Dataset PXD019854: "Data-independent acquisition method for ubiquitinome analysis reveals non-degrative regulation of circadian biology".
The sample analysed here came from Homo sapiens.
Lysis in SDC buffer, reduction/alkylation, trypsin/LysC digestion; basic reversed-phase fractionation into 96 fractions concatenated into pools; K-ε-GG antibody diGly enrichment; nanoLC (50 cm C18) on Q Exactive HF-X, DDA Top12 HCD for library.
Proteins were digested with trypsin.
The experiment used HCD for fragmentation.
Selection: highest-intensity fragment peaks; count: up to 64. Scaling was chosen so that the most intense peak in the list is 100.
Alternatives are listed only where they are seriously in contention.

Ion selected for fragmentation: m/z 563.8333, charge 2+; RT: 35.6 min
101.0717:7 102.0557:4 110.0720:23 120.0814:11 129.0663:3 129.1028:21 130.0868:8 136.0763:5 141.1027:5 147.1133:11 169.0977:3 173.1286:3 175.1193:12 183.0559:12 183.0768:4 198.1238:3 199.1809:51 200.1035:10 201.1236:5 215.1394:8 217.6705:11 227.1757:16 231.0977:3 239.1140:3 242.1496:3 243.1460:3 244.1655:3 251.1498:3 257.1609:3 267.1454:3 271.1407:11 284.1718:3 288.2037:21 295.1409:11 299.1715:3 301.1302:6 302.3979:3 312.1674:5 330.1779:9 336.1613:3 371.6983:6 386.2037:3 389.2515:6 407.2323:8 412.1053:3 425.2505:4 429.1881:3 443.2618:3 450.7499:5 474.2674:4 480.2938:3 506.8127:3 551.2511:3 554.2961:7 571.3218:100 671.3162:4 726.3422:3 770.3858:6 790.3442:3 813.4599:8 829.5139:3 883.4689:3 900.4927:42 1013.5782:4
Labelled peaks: 175.1193 y1 +R, 288.2037 y2 +L, 474.2674 y4 +GE, 571.3218 y5 +P, 813.4599 y6 +K(gg), 407.2323 y6^2+, 900.4927 y7 +S, 450.7499 y7^2+, 1013.5782 y8 +L, 227.1757 b2 +LL, 554.2961 y5-NH3, 883.4689 y7-NH3, 199.1809 a2, 173.1286 internal-LS-CO, 201.1236 internal-LS, 312.1674 internal-SK(gg)-H2O, 330.1779 internal-SK(gg), 425.2505 internal-LSK(gg)-H2O, 443.2618 internal-LSK(gg), 102.0557 imm. E
Call: LLSK(gg)PGELR [firm]
Modified residues: a diglycine remnant of ubiquitin on K4
Elemental formula: C49H87N15O15
Error: +1.3 ppm
Bond coverage: 7 of 8
Measured neutral mass: 1125.652 Da
Order not fixed by the main ion series: G6-E7